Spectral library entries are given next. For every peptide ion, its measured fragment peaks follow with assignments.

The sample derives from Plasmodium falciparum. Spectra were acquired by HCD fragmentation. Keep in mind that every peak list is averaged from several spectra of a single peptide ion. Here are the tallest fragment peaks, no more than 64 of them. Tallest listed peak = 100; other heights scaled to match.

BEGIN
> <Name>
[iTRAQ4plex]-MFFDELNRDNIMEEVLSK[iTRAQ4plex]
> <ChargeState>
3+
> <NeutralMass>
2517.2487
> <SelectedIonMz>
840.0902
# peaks
110.071 8.3
127.086 4.9
136.076 18.4
145.108 19.3 (intact tag)
167.081 6.7
183.113 6.2 (internal LS-H2O)
199.107 5.2
201.123 5.6 (internal LS)
212.102 9.7
227.102 5.6
246.193 6.2
291.215 73.6 (y1)
296.124 7.5
360.236 6.2 (y2-H2O)
378.247 100.0 (y2)
402.246 5.8
404.298 8.4
425.276 6.3
436.230 5.7
445.230 5.9
473.320 5.2 (y3-H2O)
491.331 87.1 (y3)
523.262 18.0
542.292 8.7 (a3)
558.316 16.9
570.286 12.9 (b3)
590.399 43.1 (y4)
605.367 6.4
608.301 5.0
616.976 7.4
622.331 16.0
656.808 17.1 (b9²⁺)
671.398 25.1
685.313 56.6 (b4)
706.422 9.1
713.829 30.7 (b10²⁺)
719.442 32.1 (y5)
735.414 12.7
756.374 7.0
769.391 7.5
770.373 18.3 (b11²⁺)
796.412 9.5 (y12²⁺)
814.353 15.2 (b5)
819.507 5.7
829.084 5.6
834.080 9.0 (precursor-H2O³⁺)
834.411 19.1 (precursor-NH3³⁺)
835.893 10.4 (b12²⁺)
848.482 21.1 (y6)
849.544 8.3
852.953 10.0 (y13²⁺)
854.445 4.9
855.438 8.5
900.413 10.0 (b13²⁺)
908.472 6.0 (y14-H2O²⁺)
917.479 30.4 (y14²⁺)
920.454 5.9
927.440 5.9 (b6)
948.611 13.5
964.932 21.6 (b14²⁺)
974.994 8.6 (y15²⁺)
979.525 14.8 (y7)
1014.469 5.5 (b15²⁺)
1048.525 6.2 (y16²⁺)
END
Assignment confidence: 99%

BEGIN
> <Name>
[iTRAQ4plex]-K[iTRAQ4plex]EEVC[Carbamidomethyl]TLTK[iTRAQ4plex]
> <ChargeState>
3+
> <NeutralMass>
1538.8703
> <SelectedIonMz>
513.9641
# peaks
145.108 12.4 (intact tag)
195.159 10.6
209.157 7.5 (b1²⁺)
228.183 4.0
246.194 3.9
259.681 19.5
273.678 28.0 (b2²⁺)
291.215 53.5 (y1)
324.202 21.1
335.212 3.9
337.197 3.8
337.700 4.5
338.200 68.5 (b3²⁺)
348.237 5.3
364.732 4.0
373.736 20.3
374.253 6.6 (y2-H2O)
387.734 27.7 (b4²⁺)
388.268 5.6
392.263 100.0 (y2)
396.248 3.8
402.247 8.5
405.259 4.3
416.271 6.2
422.245 32.0
450.753 4.7
453.752 23.2
463.763 14.3
467.749 21.3 (b5²⁺)
472.769 4.9
477.625 15.2
480.293 10.2
480.794 29.3
492.783 18.6
495.269 4.1
496.258 6.4
499.983 4.9
500.656 5.6
502.557 4.0
502.809 3.8
504.277 8.4
505.347 48.8 (y3)
505.772 4.7
507.961 16.9 (precursor-H2O³⁺)
509.268 20.6 (b6-H2O²⁺)
509.313 5.1
518.273 8.5 (b6²⁺)
531.289 4.5
546.349 7.9 (b2)
574.351 11.1
588.385 5.3 (y4-H2O)
606.395 48.3 (y4)
641.422 4.5
647.398 5.1 (a3)
657.408 7.3
675.393 27.1 (b3)
698.393 10.2
746.466 4.9 (a4)
766.426 23.1 (y5)
774.462 19.2 (b4)
816.480 4.1
843.484 5.5
865.496 4.1 (y6)
883.462 3.9
END
Assignment confidence: 99%

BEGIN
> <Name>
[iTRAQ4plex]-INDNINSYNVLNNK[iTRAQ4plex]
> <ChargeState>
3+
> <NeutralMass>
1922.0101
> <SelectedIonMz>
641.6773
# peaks
110.072 27.5
127.087 7.5
129.103 10.6
133.061 5.9
136.077 100.0 (Imm-Y)
145.109 42.5 (intact tag)
156.078 4.4
157.062 5.2
169.134 4.8
175.120 11.4
183.114 6.6
184.073 14.3 (internal NS-H2O)
185.057 4.6
185.166 4.4
186.125 12.4 (internal NV-CO)
197.130 7.8
200.141 9.6 (internal NI-CO)
201.124 5.9
202.084 15.8 (internal NS)
212.068 11.2
214.120 8.0 (internal NV)
223.109 11.2 (internal SY-CO)
228.136 12.4 (internal NI)
228.184 22.7
229.094 13.4 (internal NN)
230.079 8.7 (internal ND)
230.200 6.0 (a1)
244.095 4.5
246.195 4.9
251.104 5.0 (internal SY)
258.195 10.4 (b1)
262.120 4.3
278.115 13.7 (internal YN)
291.217 98.3 (y1)
301.201 7.6
320.126 5.5
335.190 5.0
348.238 11.8
365.148 6.1 (internal NSY)
388.234 12.9 (y2-NH3)
392.265 9.5
402.249 7.7
404.301 12.2
405.260 46.5 (y2)
449.233 13.7
458.239 13.3
485.250 6.4
487.267 36.3 (b3)
502.277 19.7 (y3-NH3)
519.304 68.2 (y3)
530.271 6.8
573.316 5.9
584.285 4.7 (b4-NH3)
602.314 24.8
615.362 10.9 (y4-NH3)
632.389 65.8 (y4)
686.402 11.2 (a5)
714.394 47.4 (b5)
731.462 12.7 (y5)
828.435 20.3 (b6)
845.503 15.0 (y6)
897.461 19.6 (b7-H2O)
915.471 16.9 (b7)
1192.578 4.7 (b9)
END
Assignment confidence: 99%

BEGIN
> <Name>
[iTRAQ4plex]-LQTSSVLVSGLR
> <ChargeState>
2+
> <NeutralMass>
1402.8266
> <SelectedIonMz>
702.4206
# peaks
110.072 56.0
129.103 29.1
130.086 8.4
136.076 31.5
141.103 11.4
143.118 17.8
145.109 100.0 (intact tag)
145.114 10.6
147.113 11.6
157.098 15.5
158.093 12.7 (y1-NH3)
169.098 16.8
175.120 49.1 (y1)
228.183 8.9
230.199 30.1 (a1)
235.120 13.3
256.166 12.6
258.194 52.6 (b1)
288.204 10.5 (y2)
291.216 62.9
316.166 12.3
345.225 10.8 (y3)
386.253 20.5 (b2)
389.236 8.7
402.249 9.3
404.300 9.0
405.259 9.7
407.213 19.6
415.232 12.2 (y4-NH3)
420.258 11.1
421.211 29.3
432.258 15.2 (y4)
445.233 10.7
469.291 16.9 (b3-H2O)
469.738 11.5
487.302 9.8 (b3)
505.256 22.4
531.326 9.6 (y5)
556.323 8.8 (b4-H2O)
558.318 15.3
574.334 12.2 (b4)
643.352 14.3 (b5-H2O)
644.411 25.9 (y6)
660.385 9.7
661.365 8.7 (b5)
693.418 13.5 (precursor-H2O²⁺)
693.917 18.5 (precursor-H2O²⁺ 13C)
704.351 14.3
731.409 8.4
733.383 28.0
742.424 21.2 (b6-H2O)
743.487 11.1
760.438 11.9 (b6)
813.422 8.4
830.510 23.3 (y8)
841.411 13.1
873.519 17.0 (b7)
908.452 28.1
917.545 43.5 (y9)
1018.592 78.9 (y10)
1128.645 14.5 (y11-H2O)
1129.634 19.0 (y11-NH3)
1146.651 85.0 (y11)
1259.737 92.1
END
Assignment confidence: 99%